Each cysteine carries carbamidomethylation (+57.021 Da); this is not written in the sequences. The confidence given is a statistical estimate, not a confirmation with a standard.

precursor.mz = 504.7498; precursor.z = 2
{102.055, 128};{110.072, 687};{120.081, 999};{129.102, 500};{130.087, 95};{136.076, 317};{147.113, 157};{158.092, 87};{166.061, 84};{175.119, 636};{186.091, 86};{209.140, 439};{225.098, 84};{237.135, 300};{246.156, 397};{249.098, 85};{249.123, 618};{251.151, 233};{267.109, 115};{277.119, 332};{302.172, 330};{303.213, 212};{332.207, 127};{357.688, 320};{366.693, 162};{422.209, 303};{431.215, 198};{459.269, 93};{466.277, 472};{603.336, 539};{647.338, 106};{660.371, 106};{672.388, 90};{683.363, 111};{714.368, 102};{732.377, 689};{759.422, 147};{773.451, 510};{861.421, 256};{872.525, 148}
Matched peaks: {"102.055": "immonium E", "110.072": "immonium H", "120.081": "immonium F", "136.076": "immonium Y", "158.092": "y1-NH3", "175.119": "y1", "249.098": "internal EH-H2O", "249.123": "a2", "267.109": "internal EH", "277.119": "b2", "302.172": "y4(2+)", "303.213": "y2", "357.688": "y5-H2O(2+)", "366.693": "y5(2+)", "422.209": "y6-H2O(2+)", "431.215": "y6(2+)", "466.277": "y3", "603.336": "y4", "714.368": "y5-H2O", "732.377": "y5", "861.421": "y6"}
Ranked matches:
  FEEHYKR, 0.99
Mods: none; Monoisotopic mass: 1007.4825 Da; Explained intensity: 67%; Cleavages seen: 6 of 6; Protein: Glutathione S-transferase (DPMN_004069, A0A9D4RVK1); Protein positions: 185-191; Precursor neutral mass: 1007.485 Da; Cleavage: one end was not made by the enzyme; Order not fixed by the main ion series: none

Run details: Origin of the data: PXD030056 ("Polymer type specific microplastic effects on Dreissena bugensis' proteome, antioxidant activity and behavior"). This one is from Dreissena rostriformis bugensis. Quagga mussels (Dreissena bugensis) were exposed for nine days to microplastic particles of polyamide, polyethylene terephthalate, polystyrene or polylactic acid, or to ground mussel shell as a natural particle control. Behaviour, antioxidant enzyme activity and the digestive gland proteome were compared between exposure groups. The sample: material: digestive gland. Proteins were cut into peptides with trypsin. The measurements were made on Q Exactive HF-X.